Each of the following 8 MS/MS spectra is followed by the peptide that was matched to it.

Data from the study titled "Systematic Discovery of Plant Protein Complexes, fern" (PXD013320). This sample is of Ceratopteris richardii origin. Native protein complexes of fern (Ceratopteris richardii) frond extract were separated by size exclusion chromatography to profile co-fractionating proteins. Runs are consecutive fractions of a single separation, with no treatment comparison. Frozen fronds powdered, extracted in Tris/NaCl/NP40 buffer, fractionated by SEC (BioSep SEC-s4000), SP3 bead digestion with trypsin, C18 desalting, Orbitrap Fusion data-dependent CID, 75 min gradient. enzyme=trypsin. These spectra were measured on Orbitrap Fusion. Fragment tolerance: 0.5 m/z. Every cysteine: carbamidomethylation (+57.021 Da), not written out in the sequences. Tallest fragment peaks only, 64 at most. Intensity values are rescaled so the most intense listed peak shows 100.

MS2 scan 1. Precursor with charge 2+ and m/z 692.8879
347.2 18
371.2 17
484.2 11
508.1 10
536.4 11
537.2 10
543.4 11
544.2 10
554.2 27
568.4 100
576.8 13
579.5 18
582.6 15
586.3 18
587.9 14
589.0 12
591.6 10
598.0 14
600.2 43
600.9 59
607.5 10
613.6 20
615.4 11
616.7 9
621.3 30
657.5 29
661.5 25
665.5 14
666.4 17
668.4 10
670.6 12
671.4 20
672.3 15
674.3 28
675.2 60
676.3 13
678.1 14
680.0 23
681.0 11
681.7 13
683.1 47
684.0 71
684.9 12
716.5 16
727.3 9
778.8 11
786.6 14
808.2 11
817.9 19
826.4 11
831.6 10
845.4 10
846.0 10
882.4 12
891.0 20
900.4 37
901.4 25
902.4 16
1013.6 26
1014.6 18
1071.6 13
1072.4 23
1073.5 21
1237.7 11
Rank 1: ALWINENPVTVK via the M+1 peak [99%]
Ion assignments: 347.2 [y3] | 371.2 [b3] | 484.2 [b4] | 543.4 [y5] | 600.2 [y10++] | 657.5 [y6] | 683.1 [parent-H2O++] | 727.3 [b6] | 786.6 [y7] | 900.4 [y8] | 901.4 [y8 isotope] | 1013.6 [y9] | 1014.6 [y9 isotope] | 1237.7 [b11]

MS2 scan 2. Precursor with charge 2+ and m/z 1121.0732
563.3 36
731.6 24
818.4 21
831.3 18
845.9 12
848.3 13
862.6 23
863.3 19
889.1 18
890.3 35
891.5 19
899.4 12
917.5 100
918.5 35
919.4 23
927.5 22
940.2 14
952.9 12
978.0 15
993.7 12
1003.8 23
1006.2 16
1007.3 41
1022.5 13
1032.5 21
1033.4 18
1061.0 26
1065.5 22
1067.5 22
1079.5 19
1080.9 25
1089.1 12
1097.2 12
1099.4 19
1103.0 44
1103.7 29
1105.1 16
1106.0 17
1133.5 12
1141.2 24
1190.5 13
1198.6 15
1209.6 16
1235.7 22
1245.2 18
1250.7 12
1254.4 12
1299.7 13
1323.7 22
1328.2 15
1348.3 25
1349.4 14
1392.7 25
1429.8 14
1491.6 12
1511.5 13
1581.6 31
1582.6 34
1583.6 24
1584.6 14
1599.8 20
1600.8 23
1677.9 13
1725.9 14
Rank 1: SNLAFSEVFNVDPEKPPPPR via the M+1 peak [90%]
Ion assignments: 563.3 [y5] | 831.3 [b8-NH3] | 848.3 [b8] | 899.4 [y8-H2O] | 917.5 [y8] | 918.5 [y8 isotope] | 1032.5 [y9] | 1190.5 [b11-H2O] | 1323.7 [b12] | 1392.7 [y12] | 1491.6 [y13] | 1677.9 [b15]

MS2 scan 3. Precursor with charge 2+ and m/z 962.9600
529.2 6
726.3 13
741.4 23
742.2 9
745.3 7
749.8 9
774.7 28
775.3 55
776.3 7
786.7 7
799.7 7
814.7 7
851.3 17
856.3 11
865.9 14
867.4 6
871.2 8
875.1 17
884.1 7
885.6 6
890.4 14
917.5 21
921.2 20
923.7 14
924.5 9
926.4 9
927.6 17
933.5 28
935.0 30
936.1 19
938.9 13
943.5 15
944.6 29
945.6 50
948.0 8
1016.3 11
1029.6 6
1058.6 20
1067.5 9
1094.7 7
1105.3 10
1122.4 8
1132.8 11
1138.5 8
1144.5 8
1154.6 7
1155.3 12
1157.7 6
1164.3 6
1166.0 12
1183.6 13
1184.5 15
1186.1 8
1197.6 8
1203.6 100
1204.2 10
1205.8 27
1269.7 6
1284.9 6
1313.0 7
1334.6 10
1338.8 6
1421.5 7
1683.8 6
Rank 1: TSGGNSSEFTTDPIDVVAK [90%]
Ion assignments: 741.4 [y7] | 742.2 [y7 isotope] | 856.3 [y8] | 867.4 [b9] | 1058.6 [y10] | 1184.5 [b12] | 1205.8 [y11] | 1334.6 [y12] | 1421.5 [y13]

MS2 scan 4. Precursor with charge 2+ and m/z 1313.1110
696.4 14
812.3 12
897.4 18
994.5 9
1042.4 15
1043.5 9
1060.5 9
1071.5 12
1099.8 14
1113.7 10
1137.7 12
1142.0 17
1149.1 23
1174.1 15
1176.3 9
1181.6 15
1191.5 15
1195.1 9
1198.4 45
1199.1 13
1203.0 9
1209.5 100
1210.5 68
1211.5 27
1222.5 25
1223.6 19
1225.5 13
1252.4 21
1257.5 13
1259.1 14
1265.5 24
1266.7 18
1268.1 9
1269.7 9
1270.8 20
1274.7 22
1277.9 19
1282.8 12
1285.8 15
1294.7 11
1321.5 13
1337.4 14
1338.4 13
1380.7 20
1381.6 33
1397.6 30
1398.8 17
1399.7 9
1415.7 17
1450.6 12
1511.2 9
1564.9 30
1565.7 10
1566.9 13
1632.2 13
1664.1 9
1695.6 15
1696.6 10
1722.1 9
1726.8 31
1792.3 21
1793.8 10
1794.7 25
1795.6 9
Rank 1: AGTPTPTGFVMNLQPSEAEAGFDMR via the M+1 peak [90%]
Ion assignments: 696.4 [y6] | 812.3 [b9-H2O] | 1042.4 [b11-H2O] | 1043.5 [b11-H2O isotope] | 1060.5 [b11] | 1191.5 [y11-H2O] | 1198.4 [y22++] | 1209.5 [y11] | 1210.5 [y11 isotope] | 1269.7 [b13-H2O] | 1337.4 [y12] | 1338.4 [y12 isotope] | 1397.6 [b14-H2O] | 1415.7 [b14] | 1450.6 [y13] | 1564.9 [y14] | 1565.7 [y14 isotope] | 1695.6 [y15] | 1696.6 [y15 isotope] | 1794.7 [y16] | 1795.6 [y16 isotope]

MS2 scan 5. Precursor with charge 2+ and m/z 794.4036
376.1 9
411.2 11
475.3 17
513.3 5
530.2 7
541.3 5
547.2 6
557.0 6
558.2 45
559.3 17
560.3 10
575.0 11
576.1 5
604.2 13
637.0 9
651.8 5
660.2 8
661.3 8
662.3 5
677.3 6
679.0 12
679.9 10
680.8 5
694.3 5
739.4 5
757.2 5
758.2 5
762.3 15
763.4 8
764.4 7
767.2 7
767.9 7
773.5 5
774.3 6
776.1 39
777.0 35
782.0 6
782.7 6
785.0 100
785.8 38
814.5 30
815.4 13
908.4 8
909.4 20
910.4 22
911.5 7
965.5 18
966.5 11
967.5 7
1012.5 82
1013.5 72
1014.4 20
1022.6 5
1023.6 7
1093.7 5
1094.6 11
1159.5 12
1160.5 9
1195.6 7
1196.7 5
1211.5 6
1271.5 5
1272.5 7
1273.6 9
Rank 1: QANNFPTPLEVSNR via the M+1 peak [99%]
Ion assignments: 376.1 [y3] | 411.2 [b4-NH3] | 475.3 [y4] | 547.2 [a5] | 558.2 [b5-NH3] | 559.3 [b5-NH3 isotope] | 604.2 [y5] | 694.3 [y12++] | 785.0 [parent-H2O++] | 814.5 [y7] | 815.4 [y7 isotope] | 965.5 [b9-H2O] | 966.5 [b9-H2O isotope] | 1012.5 [y9] | 1094.6 [b10-H2O] | 1159.5 [y10] | 1160.5 [y10 isotope] | 1211.5 [b11] | 1273.6 [y11]

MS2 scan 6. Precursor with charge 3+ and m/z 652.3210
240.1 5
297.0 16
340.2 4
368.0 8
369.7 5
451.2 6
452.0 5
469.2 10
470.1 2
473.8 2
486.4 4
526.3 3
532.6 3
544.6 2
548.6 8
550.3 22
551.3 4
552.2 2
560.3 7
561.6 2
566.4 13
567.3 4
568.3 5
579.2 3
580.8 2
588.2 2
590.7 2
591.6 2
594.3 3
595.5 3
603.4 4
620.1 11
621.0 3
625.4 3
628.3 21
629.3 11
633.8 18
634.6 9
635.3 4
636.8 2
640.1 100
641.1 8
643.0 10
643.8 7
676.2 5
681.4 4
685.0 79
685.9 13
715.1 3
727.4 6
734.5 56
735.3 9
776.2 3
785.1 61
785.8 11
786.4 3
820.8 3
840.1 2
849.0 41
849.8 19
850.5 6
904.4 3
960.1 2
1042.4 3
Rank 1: EQGATVLCGGSRPDHLEK via the M+1 peak [99%]
Ion assignments: 240.1 [b2-H2O] | 297.0 [b3-H2O] | 469.2 [b5-H2O] | 526.3 [y4] | 548.6 [y10++] | 566.4 [y16+++] | 568.3 [b6-H2O] | 628.3 [y11++] | 681.4 [b7-H2O] | 685.0 [y12++] | 734.5 [y13++] | 785.1 [y14++] | 849.0 [y16++]

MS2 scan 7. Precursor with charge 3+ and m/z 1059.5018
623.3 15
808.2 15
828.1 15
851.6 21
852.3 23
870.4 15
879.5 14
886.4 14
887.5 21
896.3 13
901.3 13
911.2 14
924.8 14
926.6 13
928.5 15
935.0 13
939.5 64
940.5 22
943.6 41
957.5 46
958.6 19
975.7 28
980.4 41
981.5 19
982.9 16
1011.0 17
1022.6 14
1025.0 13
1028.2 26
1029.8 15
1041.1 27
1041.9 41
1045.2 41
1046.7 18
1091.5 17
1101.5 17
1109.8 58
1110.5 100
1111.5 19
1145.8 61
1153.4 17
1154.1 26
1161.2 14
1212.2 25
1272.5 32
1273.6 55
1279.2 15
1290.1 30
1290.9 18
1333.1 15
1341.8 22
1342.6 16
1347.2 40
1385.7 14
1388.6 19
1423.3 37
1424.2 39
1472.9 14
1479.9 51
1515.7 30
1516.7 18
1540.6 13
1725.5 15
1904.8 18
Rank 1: IDGVVLDGTSPGDAGGEYSLYEEDIEYLAK via the M+1 peak [99%]
Ion assignments: 623.3 [y5] | 851.6 [y7] | 852.3 [b18++ or b9-H2O] | 870.4 [b9] | 896.3 [b19++] | 939.5 [b10-H2O or y16++] | 943.6 [b20-H2O++] | 957.5 [b10] | 958.6 [b10 isotope] | 975.7 [y17++] | 980.4 [y8] | 981.5 [y8 isotope] | 1091.5 [y9-H2O] | 1109.8 [y20++ or y9] | 1153.4 [y21++] | 1272.5 [y10] | 1290.1 [y24++] | 1341.8 [b26++] | 1385.7 [y11] | 1423.3 [b27++] | 1472.9 [y12] | 1479.9 [b28++] | 1540.6 [b17]

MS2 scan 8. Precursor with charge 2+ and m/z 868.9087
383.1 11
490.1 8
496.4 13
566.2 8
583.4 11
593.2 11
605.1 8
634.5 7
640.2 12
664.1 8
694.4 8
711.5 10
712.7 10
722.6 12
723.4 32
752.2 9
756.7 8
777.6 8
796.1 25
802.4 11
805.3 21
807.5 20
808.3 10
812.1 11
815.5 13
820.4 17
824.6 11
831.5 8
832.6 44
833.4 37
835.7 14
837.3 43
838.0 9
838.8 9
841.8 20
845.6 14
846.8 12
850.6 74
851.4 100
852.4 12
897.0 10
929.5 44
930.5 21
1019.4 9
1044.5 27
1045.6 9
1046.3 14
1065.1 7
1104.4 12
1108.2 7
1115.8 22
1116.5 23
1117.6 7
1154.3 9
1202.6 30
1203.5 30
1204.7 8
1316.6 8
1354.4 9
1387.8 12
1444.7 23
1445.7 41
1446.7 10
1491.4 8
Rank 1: YQGGGASADSMQSLHVK via the M+1 peak [98%]
Ion assignments: 496.4 [y4] | 583.4 [y5] | 694.4 [y6-NH3 or y14++] | 711.5 [y6] | 807.5 [b9] | 808.3 [b9 isotope] | 929.5 [y8] | 930.5 [y8 isotope] | 1044.5 [y9] | 1045.6 [y9 isotope] | 1202.6 [y11] | 1387.8 [y14] | 1444.7 [y15]